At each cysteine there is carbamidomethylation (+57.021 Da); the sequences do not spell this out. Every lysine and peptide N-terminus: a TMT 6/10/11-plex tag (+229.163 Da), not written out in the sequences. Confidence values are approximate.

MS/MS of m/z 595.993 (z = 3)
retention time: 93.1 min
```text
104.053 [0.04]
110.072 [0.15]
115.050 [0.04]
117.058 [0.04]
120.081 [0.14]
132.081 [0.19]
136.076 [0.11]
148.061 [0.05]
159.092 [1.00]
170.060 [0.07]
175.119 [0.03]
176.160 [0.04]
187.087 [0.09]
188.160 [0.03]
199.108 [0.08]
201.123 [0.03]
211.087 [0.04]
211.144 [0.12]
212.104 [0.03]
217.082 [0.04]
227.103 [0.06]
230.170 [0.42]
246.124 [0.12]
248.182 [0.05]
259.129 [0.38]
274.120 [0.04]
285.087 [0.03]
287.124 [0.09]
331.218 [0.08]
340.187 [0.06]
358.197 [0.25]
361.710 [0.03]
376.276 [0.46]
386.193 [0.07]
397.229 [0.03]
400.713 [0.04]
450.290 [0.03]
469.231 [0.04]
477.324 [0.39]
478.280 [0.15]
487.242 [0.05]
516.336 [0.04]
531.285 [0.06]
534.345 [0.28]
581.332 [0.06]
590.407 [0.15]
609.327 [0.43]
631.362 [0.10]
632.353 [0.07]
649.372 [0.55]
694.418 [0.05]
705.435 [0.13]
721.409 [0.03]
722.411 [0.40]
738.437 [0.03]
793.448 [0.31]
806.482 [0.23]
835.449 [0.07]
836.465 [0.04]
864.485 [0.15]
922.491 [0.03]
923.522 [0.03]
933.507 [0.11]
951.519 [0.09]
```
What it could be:
1. TFMLAASWN(deam)GTK, very high, 99%
Molecular formula: C76[13C]8H130N16[15N]2O22S
Theoretical neutral mass: 1784.9537 Da
Bond coverage: 10 of 11
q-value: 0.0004
Order not shown by the fragments: F2-M3
Ion assignments: y1 = 376.276 | y2 = 477.324 | y3 = 534.345 | y4 = 649.372 | y5 = 835.449 | y6 = 922.491 | b1 = 331.218 | b3 = 609.327 | b4 = 722.411 | b5 = 793.448 | b6 = 864.485 | b7 = 951.519 | y3-H2O = 516.336 | y4-H2O = 631.362 | b7-H2O = 933.507 | a2 = 450.290 | a3 = 581.332 | a4 = 694.418 | a7 = 923.522 | int SW-CO = 246.124 | int SW = 274.120 | imm. M = 104.053 | imm. F = 120.081 | imm. W = 159.092 | cleaved tag = 230.170

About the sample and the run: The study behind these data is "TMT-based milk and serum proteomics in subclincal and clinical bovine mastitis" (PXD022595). The sample is from Bos taurus. BCA protein assay; 35 µg protein reduced (DTT), alkylated (IAA), acetone-precipitated, trypsin-digested; TMT sixplex labelling with pooled internal standard; DDA LC-MS/MS on Q Exactive. Sample conditions: material: serum. Digest: trypsin. What were the spectra measured on? Q Exactive.